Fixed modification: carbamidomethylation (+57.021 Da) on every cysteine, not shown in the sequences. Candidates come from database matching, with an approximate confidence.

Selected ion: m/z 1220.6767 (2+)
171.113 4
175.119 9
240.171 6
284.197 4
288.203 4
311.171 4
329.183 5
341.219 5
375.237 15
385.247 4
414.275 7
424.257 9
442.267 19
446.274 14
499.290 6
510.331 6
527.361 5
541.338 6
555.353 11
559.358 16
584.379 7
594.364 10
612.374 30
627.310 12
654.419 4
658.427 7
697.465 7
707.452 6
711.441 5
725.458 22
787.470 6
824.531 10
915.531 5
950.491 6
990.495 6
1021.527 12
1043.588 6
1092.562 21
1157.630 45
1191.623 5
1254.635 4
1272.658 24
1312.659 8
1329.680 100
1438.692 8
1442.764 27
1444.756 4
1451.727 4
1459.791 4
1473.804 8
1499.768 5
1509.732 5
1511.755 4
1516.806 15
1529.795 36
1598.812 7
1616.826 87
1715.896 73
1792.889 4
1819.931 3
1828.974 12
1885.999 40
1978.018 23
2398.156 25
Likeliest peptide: AVITGLGIVSSIGN[Deamidated]NQQEVLASLR, almost certain, 98%
Elemental formula: C105H182N30O36
Precursor error: +2.3 ppm
Explained intensity: 76%
Bond coverage: 22 of 23
Neutral mass: 2439.339 Da
Stretches of unproven order: A1-V2
Labelled peaks:
* 171.113 = b2
* 175.119 = y1
* 284.197 = b3
* 288.203 = y2
* 329.183 = int. TGLG
* 341.219 = int. GLGI
* 375.237 = y3
* 385.247 = b4
* 414.275 = a5
* 424.257 = b5-H2O
* 442.267 = b5
* 446.274 = y4
* 555.353 = b6
* 559.358 = y5
* 584.379 = a7
* 594.364 = b7-H2O
* 612.374 = b7
* 658.427 = y6
* 697.465 = a8
* 707.452 = b8-H2O
* 725.458 = b8
* 787.470 = y7
* 824.531 = b9
* 915.531 = y8
* 1043.588 = y9
* 1157.630 = y10
* 1272.658 = y11
* 1312.659 = y12-NH3
* 1329.680 = y12
* 1442.764 = y13
* 1529.795 = y14
* 1598.812 = y15-H2O
* 1616.826 = y15
* 1715.896 = y16
* 1828.974 = y17
* 1885.999 = y18

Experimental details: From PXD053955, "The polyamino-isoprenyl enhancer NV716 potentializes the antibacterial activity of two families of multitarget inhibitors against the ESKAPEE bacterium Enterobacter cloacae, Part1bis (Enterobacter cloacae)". Species of origin: Enterobacter cloacae. Recorded for this sample: strain: ATCC 23355; material: cell lysate; extract: streptavidin enrichment of click-labelled proteins. Proteolysis: trypsin. MS used: Q Exactive Plus. Where isotope peaks gave a fragment's charge, it was converted to its singly charged m/z.